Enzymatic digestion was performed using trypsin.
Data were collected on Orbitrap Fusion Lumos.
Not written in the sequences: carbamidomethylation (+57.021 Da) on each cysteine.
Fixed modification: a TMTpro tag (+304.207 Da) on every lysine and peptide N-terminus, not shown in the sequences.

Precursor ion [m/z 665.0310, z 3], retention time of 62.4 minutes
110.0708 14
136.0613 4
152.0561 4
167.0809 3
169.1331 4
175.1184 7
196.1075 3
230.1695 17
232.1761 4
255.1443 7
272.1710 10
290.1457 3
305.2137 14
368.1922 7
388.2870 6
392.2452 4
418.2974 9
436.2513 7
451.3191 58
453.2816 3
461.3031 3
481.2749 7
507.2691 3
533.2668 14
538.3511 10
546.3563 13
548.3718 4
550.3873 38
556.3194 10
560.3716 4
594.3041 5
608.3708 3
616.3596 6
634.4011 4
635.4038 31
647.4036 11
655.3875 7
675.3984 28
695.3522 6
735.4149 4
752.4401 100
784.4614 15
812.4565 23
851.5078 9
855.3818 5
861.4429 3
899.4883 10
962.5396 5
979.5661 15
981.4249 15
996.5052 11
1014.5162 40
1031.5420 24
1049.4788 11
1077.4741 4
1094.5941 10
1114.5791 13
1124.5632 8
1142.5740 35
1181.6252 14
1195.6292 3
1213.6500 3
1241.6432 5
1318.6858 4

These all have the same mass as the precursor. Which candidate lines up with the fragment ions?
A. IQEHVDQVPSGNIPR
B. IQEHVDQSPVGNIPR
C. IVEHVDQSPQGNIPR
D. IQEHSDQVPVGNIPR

D = IQEHSDQVPVGNIPR.

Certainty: very high
Peak assignments:
| m/z | ion |
|---|---|
| 110.0708 | imm. H |
| 175.1184 | y1 |
| 255.1443 | y2-NH3 |
| 272.1710 | y2 |
| 305.2137 | tag ion |
| 368.1922 | int PVGN |
| 418.2974 | b1 |
| 481.2749 | int PVGNI |
| 546.3563 | b2 |
| 556.3194 | y5 |
| 647.4036 | a3 |
| 655.3875 | y6 |
| 675.3984 | b3 |
| 735.4149 | y7-NH3 |
| 752.4401 | y7 |
| 784.4614 | a4 |
| 812.4565 | b4 |
| 851.5078 | y8 |
| 899.4883 | b5 |
| 962.5396 | y9-NH3 |
| 979.5661 | y9 |
| 996.5052 | b6-H2O |
| 1014.5162 | b6 |
| 1094.5941 | y10 |
| 1114.5791 | a7 |
| 1124.5632 | b7-H2O |
| 1142.5740 | b7 |
| 1181.6252 | y11 |
| 1213.6500 | a8 |
| 1241.6432 | b8 |
| 1318.6858 | y12 |